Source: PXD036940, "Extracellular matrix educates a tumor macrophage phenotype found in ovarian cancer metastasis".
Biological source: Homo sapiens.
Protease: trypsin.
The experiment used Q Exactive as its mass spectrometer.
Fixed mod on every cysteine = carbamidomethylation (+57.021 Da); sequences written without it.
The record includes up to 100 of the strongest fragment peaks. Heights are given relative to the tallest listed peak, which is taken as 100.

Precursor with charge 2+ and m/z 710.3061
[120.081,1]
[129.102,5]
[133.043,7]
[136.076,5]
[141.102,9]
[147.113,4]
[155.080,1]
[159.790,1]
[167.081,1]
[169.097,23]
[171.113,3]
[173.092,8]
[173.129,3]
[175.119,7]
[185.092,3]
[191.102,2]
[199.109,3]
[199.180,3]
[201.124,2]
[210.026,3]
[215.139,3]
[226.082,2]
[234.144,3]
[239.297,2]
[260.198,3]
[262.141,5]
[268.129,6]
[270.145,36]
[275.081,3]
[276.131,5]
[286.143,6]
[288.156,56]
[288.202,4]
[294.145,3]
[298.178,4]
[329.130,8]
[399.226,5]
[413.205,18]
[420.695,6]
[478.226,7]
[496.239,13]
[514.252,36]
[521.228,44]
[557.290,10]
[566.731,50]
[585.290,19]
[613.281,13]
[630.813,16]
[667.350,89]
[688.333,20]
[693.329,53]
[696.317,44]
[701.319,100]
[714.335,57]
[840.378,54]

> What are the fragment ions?
y2 191.102
y3 288.156
b2 199.109
b3 286.143
b4 399.226
b5 514.252
b6 585.290
b7 714.335
y2-H2O 173.092
y3-H2O 270.145
b3-H2O 268.129
b5-H2O 496.239
b7-H2O 696.317
b9-H2O 840.378
a2 171.113
internal PSL 298.178
internal CPA 329.130
internal PSLD 413.205
internal PSLDAE 613.281
immonium C(cam) 133.043

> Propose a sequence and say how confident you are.
TPSLDAEGSNCPAT (prob. 99%)

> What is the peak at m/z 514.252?
m/z 514.252 represents b5, namely the first 5 residues (TPSLD), charge 1+.

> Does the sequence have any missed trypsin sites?
No missed cleavages.

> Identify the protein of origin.
Agrin (AGRN, O00468), residues 1118 to 1131.